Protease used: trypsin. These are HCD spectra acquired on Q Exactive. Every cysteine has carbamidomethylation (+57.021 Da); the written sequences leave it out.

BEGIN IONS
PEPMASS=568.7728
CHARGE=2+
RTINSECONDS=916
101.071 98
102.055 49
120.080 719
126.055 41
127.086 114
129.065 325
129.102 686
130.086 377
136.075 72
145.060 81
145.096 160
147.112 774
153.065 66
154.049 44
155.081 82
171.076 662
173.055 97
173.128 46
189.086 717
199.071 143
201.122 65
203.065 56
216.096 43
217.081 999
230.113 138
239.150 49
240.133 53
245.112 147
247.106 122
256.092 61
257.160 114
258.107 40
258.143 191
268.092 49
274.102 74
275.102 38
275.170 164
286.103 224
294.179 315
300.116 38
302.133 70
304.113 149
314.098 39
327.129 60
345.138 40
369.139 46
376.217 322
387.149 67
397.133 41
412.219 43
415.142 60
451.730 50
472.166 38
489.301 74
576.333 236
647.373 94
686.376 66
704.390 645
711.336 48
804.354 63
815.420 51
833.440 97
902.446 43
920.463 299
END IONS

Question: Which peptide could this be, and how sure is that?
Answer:
#1 TDSEGASLTQK [0.99]

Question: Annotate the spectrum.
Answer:
101.071: imm. Q
102.055: imm. E
129.065: internal GA
129.102: y1-H2O
130.086: y1-NH3
147.112: y1
173.128: internal SL-CO
189.086: a2
199.071: b2-H2O
201.122: internal SL
203.065: internal DS
216.096: internal GAS
217.081: b2
230.113: internal TQ
256.092: internal SEG-H2O
257.160: y2-H2O
258.107: internal EGA
258.143: y2-NH3
274.102: internal SEG
275.170: y2
286.103: b3-H2O
304.113: b3
345.138: internal SEGA
376.217: y3
415.142: b4-H2O
451.730: y9-H2O++
472.166: b5-H2O
489.301: y4
576.333: y5
647.373: y6
686.376: y7-H2O
704.390: y7
815.420: y8-H2O
833.440: y8
902.446: y9-H2O
920.463: y9